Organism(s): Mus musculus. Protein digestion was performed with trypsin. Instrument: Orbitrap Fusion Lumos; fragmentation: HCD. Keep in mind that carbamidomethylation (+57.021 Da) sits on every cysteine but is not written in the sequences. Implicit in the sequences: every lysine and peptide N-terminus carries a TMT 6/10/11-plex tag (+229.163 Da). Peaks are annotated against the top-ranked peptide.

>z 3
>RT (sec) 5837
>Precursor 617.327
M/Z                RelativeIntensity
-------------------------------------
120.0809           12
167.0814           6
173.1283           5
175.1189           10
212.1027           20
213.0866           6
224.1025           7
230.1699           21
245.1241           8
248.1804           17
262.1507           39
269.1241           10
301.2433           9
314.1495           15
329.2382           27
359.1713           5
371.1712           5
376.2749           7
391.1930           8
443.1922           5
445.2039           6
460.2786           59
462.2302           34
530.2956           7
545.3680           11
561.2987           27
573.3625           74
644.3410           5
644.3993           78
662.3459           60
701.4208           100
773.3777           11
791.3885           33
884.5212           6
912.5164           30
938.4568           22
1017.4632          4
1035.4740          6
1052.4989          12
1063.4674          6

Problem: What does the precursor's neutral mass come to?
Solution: Applying (m/z − 1.00728) × 3 yields 1848.959 Da.

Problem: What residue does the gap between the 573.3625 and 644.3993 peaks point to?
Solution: The gap comes to 71.0368. The residue that fits is alanine (A), residue mass 71.0371.

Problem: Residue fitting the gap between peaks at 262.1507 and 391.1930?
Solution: The gap comes to 129.0423. The residue that fits is glutamate (E), residue mass 129.0426.

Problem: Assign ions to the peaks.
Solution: 175.1189 (y1 +R), 262.1507 (y2 +S), 391.1930 (y3 +E), 462.2302 (y4 +A), 561.2987 (y5 +V), 662.3459 (y6 +T), 791.3885 (y7 +E), 938.4568 (y8 +F), 1052.4989 (y9 +N), 329.2382 (b1 +V), 460.2786 (b2 +M), 573.3625 (b3 +L), 644.3993 (b4 +A), 701.4208 (b5 +G), 912.5164 (b7 +PN), 245.1241 (y2-NH3), 445.2039 (y4-NH3), 644.3410 (y6-H2O), 773.3777 (y7-H2O), 1035.4740 (y9-NH3), 301.2433 (a1), 545.3680 (a3), 884.5212 (a7), 212.1027 (int PN), 269.1241 (int GPN), 359.1713 (int PNF), 120.0809 (Imm-F), 230.1699 (cleaved tag)

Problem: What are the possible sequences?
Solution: VMLAGPNFETVAESR, high, 99%

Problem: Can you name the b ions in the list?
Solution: b1, b2, b3, b4, b5 and b7.

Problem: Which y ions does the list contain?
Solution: y1, y2, y3, y4, y5, y6, y7, y8 and y9.